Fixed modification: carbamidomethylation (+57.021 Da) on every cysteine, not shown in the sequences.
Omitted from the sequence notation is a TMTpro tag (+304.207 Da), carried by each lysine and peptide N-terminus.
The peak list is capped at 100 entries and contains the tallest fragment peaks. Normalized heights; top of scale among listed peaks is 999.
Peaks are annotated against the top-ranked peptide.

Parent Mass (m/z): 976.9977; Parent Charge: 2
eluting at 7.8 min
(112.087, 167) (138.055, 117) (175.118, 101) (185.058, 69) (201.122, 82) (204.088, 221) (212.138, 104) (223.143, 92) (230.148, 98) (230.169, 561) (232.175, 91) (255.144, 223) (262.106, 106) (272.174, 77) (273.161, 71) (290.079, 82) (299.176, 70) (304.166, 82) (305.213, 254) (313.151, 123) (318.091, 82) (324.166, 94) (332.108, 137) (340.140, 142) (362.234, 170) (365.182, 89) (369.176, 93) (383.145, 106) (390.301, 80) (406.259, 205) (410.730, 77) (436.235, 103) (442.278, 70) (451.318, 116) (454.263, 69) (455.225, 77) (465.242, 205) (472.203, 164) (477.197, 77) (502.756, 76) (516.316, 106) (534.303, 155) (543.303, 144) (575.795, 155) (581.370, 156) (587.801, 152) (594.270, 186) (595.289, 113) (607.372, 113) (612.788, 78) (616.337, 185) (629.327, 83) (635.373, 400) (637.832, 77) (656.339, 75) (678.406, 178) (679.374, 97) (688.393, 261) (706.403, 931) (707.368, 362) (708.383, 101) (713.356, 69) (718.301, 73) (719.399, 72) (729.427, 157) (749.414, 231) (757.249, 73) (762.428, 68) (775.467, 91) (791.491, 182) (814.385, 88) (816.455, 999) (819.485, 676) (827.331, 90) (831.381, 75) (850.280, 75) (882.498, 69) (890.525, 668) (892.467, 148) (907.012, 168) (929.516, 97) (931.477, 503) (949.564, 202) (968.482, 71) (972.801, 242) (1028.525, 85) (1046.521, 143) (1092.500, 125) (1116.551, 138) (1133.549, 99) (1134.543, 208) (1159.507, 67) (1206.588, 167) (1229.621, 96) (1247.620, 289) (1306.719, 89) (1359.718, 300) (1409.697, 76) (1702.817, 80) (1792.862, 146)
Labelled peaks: Imm-R-17 at 112.09, y1 at 175.12, y2-17 at 255.14, y2 at 272.17, cleaved tag at 305.21, internal SDD at 318.09, b1 at 465.24, y6 at 616.34, a3 at 679.37, b3 at 707.37, y7 at 729.43, y8 at 816.46, y9 at 931.48, precursor-17^2+ at 968.48, y10 at 1046.52, y11 at 1133.55, y12-17 at 1229.62, y13 at 1359.72
Likeliest peptide: CELLSDDSLAVSSPR, high, 99%
Molecular formula: C75[13C]7H138N20[15N]2O30S
Calculated monoisotopic mass: 1951.9845 Da
Intensity explained: 25%
Backbone bonds with an ion: 11 of 14
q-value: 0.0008
Protein's organism: Homo sapiens
Order not shown by the fragments: A10-S13

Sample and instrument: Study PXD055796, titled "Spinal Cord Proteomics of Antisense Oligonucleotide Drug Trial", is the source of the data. Taxon: Homo sapiens. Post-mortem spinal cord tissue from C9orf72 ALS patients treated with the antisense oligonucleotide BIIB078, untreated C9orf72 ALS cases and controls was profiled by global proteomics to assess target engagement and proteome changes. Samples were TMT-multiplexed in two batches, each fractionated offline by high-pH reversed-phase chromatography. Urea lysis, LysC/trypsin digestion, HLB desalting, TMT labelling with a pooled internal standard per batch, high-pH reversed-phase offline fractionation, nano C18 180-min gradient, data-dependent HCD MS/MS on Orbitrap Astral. Proteins were subjected to digestion with trypsin. Measured on Orbitrap Astral (HCD).